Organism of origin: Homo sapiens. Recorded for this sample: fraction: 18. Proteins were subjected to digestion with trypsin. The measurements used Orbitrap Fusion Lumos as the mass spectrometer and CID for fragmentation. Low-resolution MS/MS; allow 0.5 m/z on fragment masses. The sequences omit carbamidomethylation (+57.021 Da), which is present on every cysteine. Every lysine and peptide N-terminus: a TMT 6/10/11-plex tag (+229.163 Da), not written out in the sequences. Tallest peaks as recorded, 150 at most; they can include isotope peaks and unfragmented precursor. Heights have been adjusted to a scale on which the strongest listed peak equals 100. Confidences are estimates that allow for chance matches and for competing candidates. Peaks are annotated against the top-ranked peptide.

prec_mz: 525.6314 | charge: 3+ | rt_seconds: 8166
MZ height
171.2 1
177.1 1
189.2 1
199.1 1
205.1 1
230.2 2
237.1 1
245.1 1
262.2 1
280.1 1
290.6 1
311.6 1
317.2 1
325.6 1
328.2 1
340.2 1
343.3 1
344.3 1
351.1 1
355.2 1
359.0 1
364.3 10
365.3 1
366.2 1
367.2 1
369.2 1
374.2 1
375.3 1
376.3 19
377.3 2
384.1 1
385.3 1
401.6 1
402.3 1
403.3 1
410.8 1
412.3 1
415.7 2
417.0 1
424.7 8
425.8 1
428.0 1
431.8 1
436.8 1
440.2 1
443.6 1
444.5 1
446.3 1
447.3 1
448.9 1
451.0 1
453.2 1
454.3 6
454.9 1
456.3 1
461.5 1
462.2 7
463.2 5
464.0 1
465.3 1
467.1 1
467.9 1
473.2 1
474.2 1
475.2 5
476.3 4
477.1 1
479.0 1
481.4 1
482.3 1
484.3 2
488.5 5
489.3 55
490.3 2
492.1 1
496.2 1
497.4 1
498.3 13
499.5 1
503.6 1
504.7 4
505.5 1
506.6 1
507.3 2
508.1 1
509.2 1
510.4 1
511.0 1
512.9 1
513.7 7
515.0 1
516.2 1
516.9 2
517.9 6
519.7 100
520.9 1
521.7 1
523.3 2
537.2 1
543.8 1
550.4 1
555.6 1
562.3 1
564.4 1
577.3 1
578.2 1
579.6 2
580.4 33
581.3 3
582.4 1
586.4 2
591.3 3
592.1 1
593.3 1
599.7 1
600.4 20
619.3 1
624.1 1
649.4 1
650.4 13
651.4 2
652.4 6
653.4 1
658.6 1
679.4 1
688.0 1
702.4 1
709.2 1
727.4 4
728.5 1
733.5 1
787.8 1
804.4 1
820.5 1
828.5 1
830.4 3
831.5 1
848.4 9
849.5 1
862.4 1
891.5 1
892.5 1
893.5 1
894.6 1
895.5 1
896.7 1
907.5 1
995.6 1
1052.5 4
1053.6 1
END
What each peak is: 489.3 b6-H2O²⁺, 580.4 y3, 376.3 y1, 650.4 b3, 498.3 b6²⁺, 364.3 y4²⁺, 848.4 b5, 424.7 b5²⁺, 454.3 y6-H2O²⁺, 517.9 b7-H2O²⁺, 1052.5 b7, 727.4 y4, 830.4 b5-H2O, 581.3 y3 isotope, 415.7 b5-H2O²⁺, 651.4 b3 isotope, 849.5 b5 isotope, 1053.6 b7 isotope, 728.5 y4 isotope, 831.5 b5-H2O isotope
Peptide call: FCLPTFGFK
Estimated probability: 99%
Mods: only the fixed ones
Formula: C71[13C]8H117N13[15N]2O16S
Monoisotopic mass: 1573.8733 Da
Explained intensity: 45%
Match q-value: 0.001
Source protein: Integrin beta-6 (ITGB6, P18564)
Protein positions: 203-211
Species: Homo sapiens
Precursor neutral mass: 1573.872 Da
Residues the ladder does not order: F1-L3, P4-T5